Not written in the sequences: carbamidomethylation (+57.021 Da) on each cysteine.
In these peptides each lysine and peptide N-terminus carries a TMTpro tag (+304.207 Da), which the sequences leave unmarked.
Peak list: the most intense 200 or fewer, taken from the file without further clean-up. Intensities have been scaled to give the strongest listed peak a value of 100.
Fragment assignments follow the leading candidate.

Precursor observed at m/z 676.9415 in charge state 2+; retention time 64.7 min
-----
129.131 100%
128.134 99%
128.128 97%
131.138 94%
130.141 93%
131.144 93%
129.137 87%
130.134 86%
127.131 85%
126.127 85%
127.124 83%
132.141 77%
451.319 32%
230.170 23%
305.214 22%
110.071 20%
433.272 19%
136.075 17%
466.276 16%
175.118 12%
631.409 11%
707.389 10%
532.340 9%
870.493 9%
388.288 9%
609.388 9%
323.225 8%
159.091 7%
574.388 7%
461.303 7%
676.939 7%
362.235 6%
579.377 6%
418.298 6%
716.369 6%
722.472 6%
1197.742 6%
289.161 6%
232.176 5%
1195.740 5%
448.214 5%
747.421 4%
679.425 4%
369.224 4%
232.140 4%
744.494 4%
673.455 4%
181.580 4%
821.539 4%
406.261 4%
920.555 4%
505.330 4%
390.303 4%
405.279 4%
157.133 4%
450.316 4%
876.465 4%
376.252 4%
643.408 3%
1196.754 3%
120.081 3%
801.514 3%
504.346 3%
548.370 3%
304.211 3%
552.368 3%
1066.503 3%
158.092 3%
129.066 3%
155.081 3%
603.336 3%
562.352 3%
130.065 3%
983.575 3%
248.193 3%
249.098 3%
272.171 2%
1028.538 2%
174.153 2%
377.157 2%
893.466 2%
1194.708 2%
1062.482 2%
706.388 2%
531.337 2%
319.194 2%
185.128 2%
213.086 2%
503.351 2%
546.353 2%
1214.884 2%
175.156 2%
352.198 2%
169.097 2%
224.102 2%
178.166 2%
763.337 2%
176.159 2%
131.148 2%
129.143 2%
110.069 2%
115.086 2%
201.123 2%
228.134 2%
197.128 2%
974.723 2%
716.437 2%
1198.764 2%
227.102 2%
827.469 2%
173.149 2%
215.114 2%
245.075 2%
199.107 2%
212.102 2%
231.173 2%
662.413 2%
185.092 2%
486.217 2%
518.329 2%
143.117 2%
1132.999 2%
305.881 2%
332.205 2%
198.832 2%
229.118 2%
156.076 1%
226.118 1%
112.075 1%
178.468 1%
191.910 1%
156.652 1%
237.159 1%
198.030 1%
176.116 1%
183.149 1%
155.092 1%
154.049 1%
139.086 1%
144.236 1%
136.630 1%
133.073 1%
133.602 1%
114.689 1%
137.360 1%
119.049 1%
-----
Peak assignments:
126.13: reporter ion
127.12: reporter ion
127.13: reporter ion
128.13: reporter ion
128.13: reporter ion
129.13: reporter ion
129.14: reporter ion
129.14: reporter ion
130.13: reporter ion
130.14: reporter ion
131.14: reporter ion
131.14: reporter ion
131.15: reporter ion
132.14: reporter ion
305.21: whole tag
405.28: a1
433.27: b1
451.32: y1
504.35: a2
532.34: b2
552.37: y2
609.39: y3
631.41: b3
676.94: p^2
722.47: y4
744.49: b4
801.51: b5
821.54: y5
Call: QVVIGTK 0.99
PTMs: only the fixed ones | Chemical formula: C49[13C]14H111N11[15N]4O16 | Monoisotopic mass: 1351.8684 Da | Explained intensity: 75% | Protein: WD repeat-containing protein 3 (Wdr3, Q8BHB4) | Protein positions: 467-473 | Neutral mass: 1351.868 Da | Stretches of unproven order: none

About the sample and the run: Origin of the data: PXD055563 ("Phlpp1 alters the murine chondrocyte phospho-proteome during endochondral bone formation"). Sample from Mus musculus. The digestion used trypsin. Spectra from Orbitrap Fusion Lumos.